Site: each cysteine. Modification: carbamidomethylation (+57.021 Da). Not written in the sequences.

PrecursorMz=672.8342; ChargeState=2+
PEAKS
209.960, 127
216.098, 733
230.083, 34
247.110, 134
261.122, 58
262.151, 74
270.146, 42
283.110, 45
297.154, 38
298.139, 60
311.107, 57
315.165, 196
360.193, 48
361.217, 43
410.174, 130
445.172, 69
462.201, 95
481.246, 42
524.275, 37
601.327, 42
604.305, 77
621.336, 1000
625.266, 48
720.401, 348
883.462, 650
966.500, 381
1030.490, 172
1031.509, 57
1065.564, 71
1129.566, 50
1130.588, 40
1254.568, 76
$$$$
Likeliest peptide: TNVM[Oxidation]YVPYVSR, 0.99
Formula: C60H93N15O18S
Mass error: -0.4 ppm
Matched intensity: 91%
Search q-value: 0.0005
Source protein: NAD(P)H-quinone oxidoreductase subunit H (ndhH, Q8KX37)
Fragment ions: y2 262.151, y3 361.217, y4 524.275, y5 621.336, y6 720.401, y7 883.462, y8 1030.490, y9 1129.566, b2 216.098, b3 315.165, b4 462.201, b5 625.266, y5-NH3 604.305, y8-CH4SO 966.500, y9-CH4SO 1065.564, b3-H2O 297.154, b3-NH3 298.139, b4-NH3 445.172, internal VM[Oxidation] 247.110, internal PY 261.122, internal M[Oxidation]Y-CO 283.110, internal M[Oxidation]Y 311.107, internal YVP 360.193, internal VM[Oxidation]Y 410.174

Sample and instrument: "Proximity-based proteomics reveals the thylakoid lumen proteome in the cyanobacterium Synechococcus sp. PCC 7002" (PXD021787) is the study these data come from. Organisms in this study: Synechococcus sp. and Picosynechococcus sp. PCC 7002. Recorded for this sample: strain: PCC 7002; material: cells; medium: A+ medium, 37 °C, continuous light; treatment: biotin-phenol 2.5 mM 30 min then H2O2 10 mM 1 min (APEX2 labelling); extract: streptavidin enrichment of biotinylated proteins, on-bead trypsin digest. Proteins were subjected to digestion with trypsin. Recorded on Q Exactive HF-X. Fragments with a clear isotope pattern were recalculated as singly charged ions.